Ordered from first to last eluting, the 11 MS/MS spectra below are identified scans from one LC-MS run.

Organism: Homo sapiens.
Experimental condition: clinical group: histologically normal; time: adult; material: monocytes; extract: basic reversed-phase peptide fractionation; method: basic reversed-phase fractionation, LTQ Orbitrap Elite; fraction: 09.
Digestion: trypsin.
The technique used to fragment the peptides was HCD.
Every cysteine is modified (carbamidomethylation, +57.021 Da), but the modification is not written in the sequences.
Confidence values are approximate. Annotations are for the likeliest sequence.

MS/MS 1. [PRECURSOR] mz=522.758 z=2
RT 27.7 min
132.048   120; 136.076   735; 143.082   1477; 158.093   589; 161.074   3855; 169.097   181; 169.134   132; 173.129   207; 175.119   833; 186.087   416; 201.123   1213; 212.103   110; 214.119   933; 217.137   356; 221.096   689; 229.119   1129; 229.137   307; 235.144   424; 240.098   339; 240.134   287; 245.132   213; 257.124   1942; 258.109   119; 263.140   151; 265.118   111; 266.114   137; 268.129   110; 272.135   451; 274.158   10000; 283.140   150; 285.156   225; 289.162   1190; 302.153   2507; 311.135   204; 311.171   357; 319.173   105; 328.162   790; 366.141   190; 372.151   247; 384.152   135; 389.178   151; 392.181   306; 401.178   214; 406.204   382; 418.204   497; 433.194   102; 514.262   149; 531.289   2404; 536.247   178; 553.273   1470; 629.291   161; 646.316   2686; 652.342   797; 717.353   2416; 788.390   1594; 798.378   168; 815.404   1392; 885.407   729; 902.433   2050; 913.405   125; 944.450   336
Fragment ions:
175.119,y1 +R
289.162,y2 +N
418.204,y3 +E
531.289,y4 +I
646.316,y5 +D
717.353,y6 +A
788.390,y7 +A
902.433,y8 +N
143.082,b1 +[+43.0058]-V
257.124,b2 +N
328.162,b3 +A
158.093,y1-NH3
272.135,y2-NH3
401.178,y3-NH3
514.262,y4-NH3
629.291,y5-NH3
885.407,y8-NH3
240.098,b2-NH3
311.135,b3-NH3
258.109,int(AAD)
372.151,int(NAAD)
Putative peptide: [+43.0058]-VNAADIENR, high, 99%
Calculated mass: 1043.4996 Da
Bonds covered: 8 of 8

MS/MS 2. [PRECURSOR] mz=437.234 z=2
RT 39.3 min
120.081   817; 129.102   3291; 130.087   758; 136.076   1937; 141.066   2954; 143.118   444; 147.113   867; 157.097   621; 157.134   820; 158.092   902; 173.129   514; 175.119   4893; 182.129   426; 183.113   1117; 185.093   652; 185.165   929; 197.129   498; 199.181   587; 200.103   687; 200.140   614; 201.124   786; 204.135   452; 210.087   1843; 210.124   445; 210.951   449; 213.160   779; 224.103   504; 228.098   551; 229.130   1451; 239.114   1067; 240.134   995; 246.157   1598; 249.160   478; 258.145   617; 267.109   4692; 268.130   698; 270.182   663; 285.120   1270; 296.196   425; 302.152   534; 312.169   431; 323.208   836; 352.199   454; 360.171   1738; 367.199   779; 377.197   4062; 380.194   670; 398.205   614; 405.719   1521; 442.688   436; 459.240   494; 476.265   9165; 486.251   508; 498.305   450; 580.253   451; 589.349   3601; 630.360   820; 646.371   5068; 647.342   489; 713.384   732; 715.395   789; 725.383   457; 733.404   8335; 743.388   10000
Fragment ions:
175.119,y1 +R
246.157,y2 +A
377.197,y3 +M
476.265,y4 +V
589.349,y5 +L
646.371,y6 +G
733.404,y7 +S
141.066,b1 +[+43.0058]-P
228.098,b2 +S
285.120,b3 +G
398.205,b4 +L
158.092,y1-NH3
229.130,y2-NH3
360.171,y3-NH3
459.240,y4-NH3
715.395,y7-H2O
210.087,b2-H2O
267.109,b3-H2O
380.194,b4-H2O
200.103,a2
185.165,int(LV-CO)
213.160,int(LV)
240.134,int(SGL-H2O)
258.145,int(SGL)
270.182,int(GLV)
302.152,int(VMA)
Putative peptide: [+43.0058]-PSGLVMAR, high, 99%
Calculated mass: 872.4538 Da
Bonds covered: 7 of 7

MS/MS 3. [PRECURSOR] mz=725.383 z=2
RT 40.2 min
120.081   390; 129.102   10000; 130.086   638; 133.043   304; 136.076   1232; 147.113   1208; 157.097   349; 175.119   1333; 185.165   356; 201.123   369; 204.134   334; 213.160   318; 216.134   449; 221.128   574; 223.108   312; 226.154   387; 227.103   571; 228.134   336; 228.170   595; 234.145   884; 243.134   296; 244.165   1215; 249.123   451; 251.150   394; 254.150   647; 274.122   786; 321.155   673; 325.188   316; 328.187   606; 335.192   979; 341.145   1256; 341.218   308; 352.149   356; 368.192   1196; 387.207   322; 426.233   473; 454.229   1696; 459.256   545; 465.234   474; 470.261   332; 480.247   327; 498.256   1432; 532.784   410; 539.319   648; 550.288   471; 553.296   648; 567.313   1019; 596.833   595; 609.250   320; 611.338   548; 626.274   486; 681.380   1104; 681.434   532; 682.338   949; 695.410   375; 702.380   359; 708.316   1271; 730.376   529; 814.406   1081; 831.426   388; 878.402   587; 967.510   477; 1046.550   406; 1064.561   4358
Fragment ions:
147.113,y1 +K
234.145,y2 +S
335.192,y3 +T
498.256,y4 +Y
611.338,y5 +L
967.510,y8 +ENL
1064.561,y9 +P
532.784,y9 2+
596.833,y10 2+ +K
129.102,y1-H2O
130.086,y1-NH3
216.134,y2-H2O
480.247,y4-H2O
1046.550,y9-H2O
368.192,b3-H2O
341.145,int(PEN)
341.218,int(NLL)
352.149,int(YTS)
454.229,int(PENL)
465.234,int(LYTS)
470.261,int(ENLL)
567.313,int(PENLL)
730.376,int(PENLLY)
136.076,immonium Y
Putative peptide: [+43.0058]-DVKPENLLYTSK, high, 99%
Calculated mass: 1448.7511 Da
Bonds covered: 8 of 11

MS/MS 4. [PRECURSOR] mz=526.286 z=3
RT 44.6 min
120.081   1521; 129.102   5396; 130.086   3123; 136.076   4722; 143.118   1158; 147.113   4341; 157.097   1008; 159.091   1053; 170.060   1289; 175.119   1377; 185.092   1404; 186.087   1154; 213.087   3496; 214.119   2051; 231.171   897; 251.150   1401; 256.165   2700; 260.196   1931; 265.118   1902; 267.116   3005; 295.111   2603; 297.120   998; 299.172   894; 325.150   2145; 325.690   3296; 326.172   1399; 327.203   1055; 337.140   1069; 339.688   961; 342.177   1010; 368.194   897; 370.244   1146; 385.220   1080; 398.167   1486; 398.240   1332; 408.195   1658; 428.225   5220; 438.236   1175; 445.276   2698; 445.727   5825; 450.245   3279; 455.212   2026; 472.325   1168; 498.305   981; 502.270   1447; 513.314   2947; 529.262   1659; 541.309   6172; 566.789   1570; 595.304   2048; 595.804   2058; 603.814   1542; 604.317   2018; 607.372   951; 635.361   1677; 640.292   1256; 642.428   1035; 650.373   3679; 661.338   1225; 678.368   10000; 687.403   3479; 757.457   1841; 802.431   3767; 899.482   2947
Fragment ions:
147.113,y1 +K
260.196,y2 +L
445.276,y4 +GQ
687.403,y6 +LE
802.431,y7 +D
899.482,y8 +P
450.245,y8 2+
157.097,b1 +[+43.0058]-L
428.225,b3 +RD
541.309,b4 +L
678.368,b5 +H
339.688,b5 2+
445.727,b7 2+ +PD
502.270,b8 2+ +L
566.789,b9 2+ +E
595.304,b10 2+ +G
130.086,y1-NH3
370.244,y3-H2O
661.338,b5-NH3
129.102,a1
513.314,a4
650.373,a5
185.092,int(PD-CO)
186.087,int(GQ)
213.087,int(PD)
251.150,int(LH)
299.172,int(GQL)
326.172,int(PDL)
385.220,int(RDL)
455.212,int(PDLE)
640.292,int(PDLEGQ)
595.804,b10 2+ 13C
Putative peptide: [+43.0058]-LRDLHPDLEGQLK, high, 99%
Calculated mass: 1575.8369 Da
Bonds covered: 11 of 12

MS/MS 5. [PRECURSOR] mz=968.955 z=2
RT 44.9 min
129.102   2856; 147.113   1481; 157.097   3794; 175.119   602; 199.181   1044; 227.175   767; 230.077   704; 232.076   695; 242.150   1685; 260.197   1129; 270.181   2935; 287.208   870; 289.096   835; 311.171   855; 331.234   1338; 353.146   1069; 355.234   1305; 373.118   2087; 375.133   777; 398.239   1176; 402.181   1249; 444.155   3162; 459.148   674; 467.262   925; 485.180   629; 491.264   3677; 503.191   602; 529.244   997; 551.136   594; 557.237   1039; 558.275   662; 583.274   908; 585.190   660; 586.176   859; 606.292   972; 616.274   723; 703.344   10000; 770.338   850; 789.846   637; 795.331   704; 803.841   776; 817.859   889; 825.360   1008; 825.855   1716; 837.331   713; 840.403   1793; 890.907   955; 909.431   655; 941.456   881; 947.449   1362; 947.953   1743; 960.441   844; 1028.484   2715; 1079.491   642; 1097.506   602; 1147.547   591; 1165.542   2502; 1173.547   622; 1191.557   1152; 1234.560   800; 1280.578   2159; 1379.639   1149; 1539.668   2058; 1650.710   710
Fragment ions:
147.113,y1 +K
260.197,y2 +L
331.234,y3 +A
491.264,y4 +C
606.292,y5 +D
703.344,y6 +P
840.403,y7 +H
941.456,y8 +T
1028.484,y9 +S
1165.542,y10 +H
583.274,y10 2+
1280.578,y11 +D
1379.639,y12 +V
1539.668,y13 +C
770.338,y13 2+
890.907,y15 2+ +LQ
157.097,b1 +[+43.0058]-L
270.181,b2 +L
398.239,b3 +Q
558.275,b4 +C
909.431,b7 +VDH
1097.506,b9 +ST
1234.560,b10 +H
803.841,b13 2+ +PDC
1650.710,y14-NH3
825.360,y14-H2O 2+
825.855,y14-NH3 2+
1079.491,b9-H2O
795.331,b13-NH3 2+
129.102,a1
960.441,p-NH3 2+
232.076,int(CA)
242.150,int(LQ)
289.096,int(QC)
373.118,int(PDC)
375.133,int(CVD)
402.181,int(LQC)
444.155,int(PDCA)
503.191,int(QCVD)
557.237,int(PDCAL)
Putative peptide: [+43.0058]-LLQCVDHSTHPDCALK, high, 99%
Calculated mass: 1935.8931 Da
Bonds covered: 15 of 15

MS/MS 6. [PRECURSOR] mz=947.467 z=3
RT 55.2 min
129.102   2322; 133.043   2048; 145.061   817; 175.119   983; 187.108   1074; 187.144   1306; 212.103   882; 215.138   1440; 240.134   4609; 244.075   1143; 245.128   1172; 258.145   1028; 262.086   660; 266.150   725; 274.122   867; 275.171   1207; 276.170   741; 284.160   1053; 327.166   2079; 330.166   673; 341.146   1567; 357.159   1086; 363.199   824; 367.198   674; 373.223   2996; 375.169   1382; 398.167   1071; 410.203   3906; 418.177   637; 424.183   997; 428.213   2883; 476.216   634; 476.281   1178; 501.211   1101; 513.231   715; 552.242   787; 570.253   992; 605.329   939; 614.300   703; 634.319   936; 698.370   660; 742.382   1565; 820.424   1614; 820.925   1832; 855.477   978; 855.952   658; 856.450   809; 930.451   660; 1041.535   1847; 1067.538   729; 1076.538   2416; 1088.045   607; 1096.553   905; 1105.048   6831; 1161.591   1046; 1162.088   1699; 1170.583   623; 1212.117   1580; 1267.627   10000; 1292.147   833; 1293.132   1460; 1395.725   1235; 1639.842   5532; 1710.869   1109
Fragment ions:
175.119,y1 +R
276.170,y2 +T
363.199,y3 +S
476.281,y4 +L
605.329,y5 +E
742.382,y6 +H
855.477,y7 +L
1041.535,y9 +GE
1170.583,y10 +E
1267.627,y11 +P
634.319,y11 2+
1395.725,y12 +K
698.370,y12 2+
1639.842,y14 +PF
820.424,y14 2+
1710.869,y15 +A
855.952,y15 2+
1076.538,y19 2+
1105.048,y20 2+ +G
1161.591,y21 2+ +L
1212.117,y22 2+ +T
1292.147,y23 2+ +C
145.061,b1 +[+43.0058]-T
258.145,b2 +L
418.177,b3 +C
1067.538,y19-H2O 2+
240.134,b2-H2O
501.211,b4-H2O
614.300,b5-H2O
187.144,int(TL-CO)
212.103,int(PN)
215.138,int(TL)
244.075,int(CT-H2O)
245.128,int(PF)
262.086,int(CT)
274.122,int(LC)
330.166,int(ELS)
341.146,int(PNE)
357.159,int(LCT-H2O)
373.223,int(PFK)
375.169,int(LCT)
398.167,int(GPNE)
513.231,int(PNETA)
133.043,immonium C(cam)
820.925,y14 2+ 13C
856.450,y15 2+ 13C
1162.088,y21 2+ 13C
Putative peptide: [+43.0058]-TLCTLGPNETAPFKPEGELHELSTR, high, 99%
Calculated mass: 2839.3811 Da
Bonds covered: 19 of 24

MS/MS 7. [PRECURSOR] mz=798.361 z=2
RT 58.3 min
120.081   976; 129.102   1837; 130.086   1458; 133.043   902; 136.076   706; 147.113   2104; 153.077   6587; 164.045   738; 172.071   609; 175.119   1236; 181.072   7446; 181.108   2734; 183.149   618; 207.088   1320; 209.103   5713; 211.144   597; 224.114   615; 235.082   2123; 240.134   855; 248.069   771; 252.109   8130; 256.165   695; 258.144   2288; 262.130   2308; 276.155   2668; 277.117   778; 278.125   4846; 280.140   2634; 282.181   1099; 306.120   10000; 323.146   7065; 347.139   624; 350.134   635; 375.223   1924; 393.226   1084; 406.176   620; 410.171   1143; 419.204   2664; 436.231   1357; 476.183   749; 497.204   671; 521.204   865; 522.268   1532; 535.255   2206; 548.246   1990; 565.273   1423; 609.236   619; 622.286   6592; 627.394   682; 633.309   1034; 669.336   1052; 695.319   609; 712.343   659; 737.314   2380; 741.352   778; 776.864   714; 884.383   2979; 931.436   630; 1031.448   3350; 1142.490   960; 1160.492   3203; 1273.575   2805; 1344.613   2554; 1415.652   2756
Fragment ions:
147.113,y1 +K
276.155,y2 +E
375.223,y3 +V
535.255,y4 +C
622.286,y5 +S
737.314,y6 +D
884.383,y7 +F
1031.448,y8 +F
1160.492,y9 +E
1273.575,y10 +L
1344.613,y11 +A
1415.652,y12 +A
181.072,b1 +[+43.0058]-H
252.109,b2 +A
323.146,b3 +A
436.231,b4 +L
565.273,b5 +E
712.343,b6 +F
129.102,y1-H2O
130.086,y1-NH3
258.144,y2-H2O
1142.490,y9-H2O
153.077,a1
224.114,a2
248.069,int(SC)
256.165,int(AAL)
277.117,int(EF)
347.139,int(SCV)
350.134,int(FDS)
410.171,int(FFD)
476.183,int(SCVE)
497.204,int(FFDS)
120.081,immonium F
133.043,immonium C(cam)
Putative peptide: [+43.0058]-HAALEFFDSCVEK, high, 99%
Calculated mass: 1594.7086 Da
Bonds covered: 12 of 12

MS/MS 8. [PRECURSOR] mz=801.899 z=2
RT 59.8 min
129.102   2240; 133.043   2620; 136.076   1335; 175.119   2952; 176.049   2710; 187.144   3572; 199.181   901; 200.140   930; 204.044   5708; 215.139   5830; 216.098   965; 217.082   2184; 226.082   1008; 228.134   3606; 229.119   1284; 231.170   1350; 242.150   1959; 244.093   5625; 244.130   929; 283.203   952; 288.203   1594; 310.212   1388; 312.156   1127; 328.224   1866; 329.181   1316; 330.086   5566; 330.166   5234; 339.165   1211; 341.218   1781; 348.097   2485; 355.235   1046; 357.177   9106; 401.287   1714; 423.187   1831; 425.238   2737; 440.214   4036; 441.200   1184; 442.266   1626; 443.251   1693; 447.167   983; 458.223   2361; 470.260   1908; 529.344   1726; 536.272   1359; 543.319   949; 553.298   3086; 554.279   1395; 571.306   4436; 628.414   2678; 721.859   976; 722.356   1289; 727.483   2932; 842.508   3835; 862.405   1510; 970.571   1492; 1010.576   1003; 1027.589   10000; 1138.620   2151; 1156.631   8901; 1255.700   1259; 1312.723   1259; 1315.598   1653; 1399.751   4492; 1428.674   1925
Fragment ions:
175.119,y1 +R
288.203,y2 +L
401.287,y3 +L
529.344,y4 +Q
628.414,y5 +V
727.483,y6 +V
842.508,y7 +D
970.571,y8 +Q
1027.589,y9 +G
1156.631,y10 +E
1255.700,y11 +V
1312.723,y12 +G
1399.751,y13 +S
204.044,b1 +[+43.0058]-C
348.097,b3 +SG
447.167,b4 +V
1315.598,b12
1428.674,b13 +L
1138.620,y10-H2O
330.086,b3-H2O
176.049,a1
200.140,int(VQ-CO)
216.098,int(QD-CO)
228.134,int(VQ)
229.119,int(VE)
242.150,int(QL)
244.093,int(QD)
244.130,int(SGV)
341.218,int(VQL)
355.235,int(QLL)
133.043,immonium C(cam)
Putative peptide: [+43.0058]-CSGVEGQDVVQLLR, high, 99%
Calculated mass: 1601.7832 Da
Bonds covered: 13 of 13

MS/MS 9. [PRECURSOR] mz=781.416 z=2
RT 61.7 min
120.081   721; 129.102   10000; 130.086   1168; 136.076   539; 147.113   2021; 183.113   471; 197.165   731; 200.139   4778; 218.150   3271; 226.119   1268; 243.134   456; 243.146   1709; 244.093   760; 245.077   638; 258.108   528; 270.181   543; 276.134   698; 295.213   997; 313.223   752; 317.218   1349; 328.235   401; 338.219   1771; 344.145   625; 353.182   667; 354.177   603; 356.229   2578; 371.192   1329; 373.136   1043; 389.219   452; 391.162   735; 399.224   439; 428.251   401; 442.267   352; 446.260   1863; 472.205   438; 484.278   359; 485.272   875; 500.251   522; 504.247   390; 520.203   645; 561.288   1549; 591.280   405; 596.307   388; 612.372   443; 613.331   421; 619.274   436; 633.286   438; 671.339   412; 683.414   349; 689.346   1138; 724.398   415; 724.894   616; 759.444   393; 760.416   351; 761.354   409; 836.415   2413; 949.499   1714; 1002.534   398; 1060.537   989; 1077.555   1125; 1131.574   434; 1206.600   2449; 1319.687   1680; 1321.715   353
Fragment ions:
147.113,y1 +K
218.150,y2 +A
317.218,y3 +V
446.260,y4 +E
561.288,y5 +D
689.346,y6 +Q
836.415,y7 +F
949.499,y8 +L
1077.555,y9 +Q
1206.600,y10 +E
1319.687,y11 +L
724.398,y12 2+ +K
243.146,b2 +[+43.0058]-AK
356.229,b3 +L
485.272,b4 +E
613.331,b5 +Q
129.102,y1-H2O
130.086,y1-NH3
200.139,y2-H2O
428.251,y4-H2O
671.339,y6-H2O
1060.537,y9-NH3
226.119,b2-NH3
338.219,b3-H2O
596.307,b5-NH3
328.235,a3
243.134,int(LE)
244.093,int(QD)
245.077,int(DE)
258.108,int(EQ)
276.134,int(FQ)
344.145,int(DEV)
353.182,int(LEQ-H2O)
371.192,int(LEQ)
373.136,int(QDE)
389.219,int(QLF)
391.162,int(FQD)
472.205,int(QDEV)
484.278,int(LEQL)
504.247,int(LFQD)
520.203,int(FQDE)
120.081,immonium F
724.894,y12 2+ 13C
Putative peptide: [+43.0058]-AKLEQLFQDEVAK, high, 99%
Calculated mass: 1560.8148 Da
Bonds covered: 12 of 12

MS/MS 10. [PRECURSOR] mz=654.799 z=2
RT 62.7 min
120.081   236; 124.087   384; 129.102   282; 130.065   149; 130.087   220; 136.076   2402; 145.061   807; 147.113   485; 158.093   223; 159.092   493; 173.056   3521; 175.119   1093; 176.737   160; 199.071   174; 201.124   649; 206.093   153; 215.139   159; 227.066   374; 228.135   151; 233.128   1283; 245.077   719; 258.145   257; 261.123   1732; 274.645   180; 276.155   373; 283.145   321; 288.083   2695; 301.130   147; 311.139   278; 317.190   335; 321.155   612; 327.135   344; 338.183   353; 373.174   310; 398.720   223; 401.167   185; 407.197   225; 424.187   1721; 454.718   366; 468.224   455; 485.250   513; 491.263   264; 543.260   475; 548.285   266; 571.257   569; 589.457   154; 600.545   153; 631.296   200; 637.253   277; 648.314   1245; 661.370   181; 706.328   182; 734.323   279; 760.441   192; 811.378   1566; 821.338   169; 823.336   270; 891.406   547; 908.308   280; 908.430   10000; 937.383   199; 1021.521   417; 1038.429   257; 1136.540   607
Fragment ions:
175.119,y1 +R
338.183,y2 +Y
485.250,y3 +F
648.314,y4 +Y
811.378,y5 +Y
908.430,y6 +P
454.718,y6 2+
1021.521,y7 +I
1136.540,y8 +D
173.056,b1 +[+43.0058]-E
288.083,b2 +D
401.167,b3 +I
158.093,y1-NH3
321.155,y2-NH3
468.224,y3-NH3
891.406,y6-NH3
145.061,a1
373.174,a3
233.128,int(PY-CO)
261.123,int(PY)
283.145,int(YF-CO)
311.139,int(YF)
327.135,int(YY)
424.187,int(PYY)
571.257,int(PYYF)
734.323,int(PYYFY)
120.081,immonium F
136.076,immonium Y
Putative peptide: [+43.0058]-EDIPYYFYR, high, 99%
Calculated mass: 1307.5823 Da
Bonds covered: 8 of 8

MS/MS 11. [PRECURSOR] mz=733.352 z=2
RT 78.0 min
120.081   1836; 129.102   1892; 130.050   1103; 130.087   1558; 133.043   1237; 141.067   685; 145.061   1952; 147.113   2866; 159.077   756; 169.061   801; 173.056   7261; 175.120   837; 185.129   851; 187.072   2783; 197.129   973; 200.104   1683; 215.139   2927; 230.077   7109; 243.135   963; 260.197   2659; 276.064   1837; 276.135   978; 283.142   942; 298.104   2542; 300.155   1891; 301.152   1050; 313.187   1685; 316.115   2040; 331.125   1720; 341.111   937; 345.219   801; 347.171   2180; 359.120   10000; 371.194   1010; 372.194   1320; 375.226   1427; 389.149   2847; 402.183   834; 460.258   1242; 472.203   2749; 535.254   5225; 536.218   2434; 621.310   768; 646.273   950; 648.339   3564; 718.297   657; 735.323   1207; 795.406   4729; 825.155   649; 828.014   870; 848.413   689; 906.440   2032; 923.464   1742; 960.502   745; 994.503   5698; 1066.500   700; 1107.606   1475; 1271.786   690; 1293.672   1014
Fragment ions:
147.113,y1 +K
260.197,y2 +I
375.226,y3 +D
535.254,y4 +C
648.339,y5 +L
795.406,y6 +F
923.464,y7 +Q
994.503,y8 +A
173.056,b1 +[+43.0058]-E
230.077,b2 +G
359.120,b3 +E
472.203,b4 +I
129.102,y1-H2O
130.087,y1-NH3
906.440,y7-NH3
341.111,b3-H2O
145.061,a1
331.125,a3
159.077,int(GE-CO)
169.061,int(GE-H2O)
185.129,int(IA)
187.072,int(GE)
200.104,int(AQ)
215.139,int(EI-CO)
243.135,int(EI)
276.064,int(CD)
276.135,int(QF)
300.155,int(GEI)
313.187,int(IAQ)
347.171,int(AQF)
371.194,int(GEIA)
389.149,int(LCD)
460.258,int(IAQF)
536.218,int(FLCD)
120.081,immonium F
133.043,immonium C(cam)
Putative peptide: [+43.0058]-EGEIAQFLCDIK, high, 99%
Calculated mass: 1464.6919 Da
Bonds covered: 11 of 11